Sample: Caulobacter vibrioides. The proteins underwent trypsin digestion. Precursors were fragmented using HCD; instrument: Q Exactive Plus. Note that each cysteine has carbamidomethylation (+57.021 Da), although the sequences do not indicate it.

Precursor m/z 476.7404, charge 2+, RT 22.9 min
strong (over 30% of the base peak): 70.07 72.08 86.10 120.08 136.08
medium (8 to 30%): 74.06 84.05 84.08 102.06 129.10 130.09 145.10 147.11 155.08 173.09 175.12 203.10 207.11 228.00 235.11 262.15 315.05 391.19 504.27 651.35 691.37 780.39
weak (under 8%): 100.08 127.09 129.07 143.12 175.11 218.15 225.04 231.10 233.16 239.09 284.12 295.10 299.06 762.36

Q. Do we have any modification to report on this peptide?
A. The answer is no.

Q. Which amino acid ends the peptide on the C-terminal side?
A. It is arginine (R).

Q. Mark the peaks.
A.
74.06: immonium T
84.05: immonium E-H2O
86.10: immonium L/I
102.06: immonium E
120.08: immonium F
145.10: a2
155.08: b2-H2O
173.09: b2
175.12: y1
203.10: internal TE-CO
231.10: internal TE
262.15: y2
284.12: b3-H2O
391.19: y3
504.27: y4
651.35: y5
780.39: y6

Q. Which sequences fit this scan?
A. ATEFLESR - 99%

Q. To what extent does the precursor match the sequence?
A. Calculated m/z: 476.7404; error: +0.1 ppm.

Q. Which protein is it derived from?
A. Prolyl 4-hydroxylase, alpha subunit (CCNA_02912, A0A0H3CBT9), residues 117 to 124.

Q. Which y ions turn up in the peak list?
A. y1, y2, y3, y4, y5 and y6.

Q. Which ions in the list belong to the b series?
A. b2.